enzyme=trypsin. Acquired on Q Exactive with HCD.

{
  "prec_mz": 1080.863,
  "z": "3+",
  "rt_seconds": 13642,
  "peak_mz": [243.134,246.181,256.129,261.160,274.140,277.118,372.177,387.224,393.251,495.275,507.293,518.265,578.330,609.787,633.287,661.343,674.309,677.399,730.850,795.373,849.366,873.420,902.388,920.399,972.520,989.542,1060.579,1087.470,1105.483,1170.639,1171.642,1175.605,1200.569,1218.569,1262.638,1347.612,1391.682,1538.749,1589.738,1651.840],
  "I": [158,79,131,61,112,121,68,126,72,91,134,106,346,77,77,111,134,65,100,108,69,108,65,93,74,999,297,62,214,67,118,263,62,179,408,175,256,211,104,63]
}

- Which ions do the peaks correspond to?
  246.181	y2 +VK
393.251	y3 +F
507.293	y4 +N
578.330	y5 +A
677.399	y6 +V
989.542	y9 +PNT
495.275	y9^2+
1060.579	y10 +A
1175.605	y11 +D
1262.638	y12 +S
1391.682	y13 +E
1538.749	y14 +F
1651.840	y15 +L
274.140	b3 +TTA
387.224	b4 +L
518.265	b5 +M
633.287	b6 +D
849.366	b8 +TD
920.399	b9 +A
1105.483	b11 +GQ
1218.569	b12 +I
1347.612	b13 +E
1589.738	b15 +LE
972.520	y9-17
256.129	b3-18
902.388	b9-18
1087.470	b11-18
243.134	IE internal
261.160	LF internal
277.118	FE internal
372.177	ELE internal

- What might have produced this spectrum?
  TTALMDTDAGQIELELFESDAPNTVANFVK
Chance of being right: 99%
Other contenders: n/a

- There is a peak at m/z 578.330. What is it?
  That's y5 at m/z 578.330, in other words the last 5 residues (ANFVK), charge 1+.

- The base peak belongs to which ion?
  m/z 989.542: y9, the last 9 residues (PNTVANFVK), charge 1+.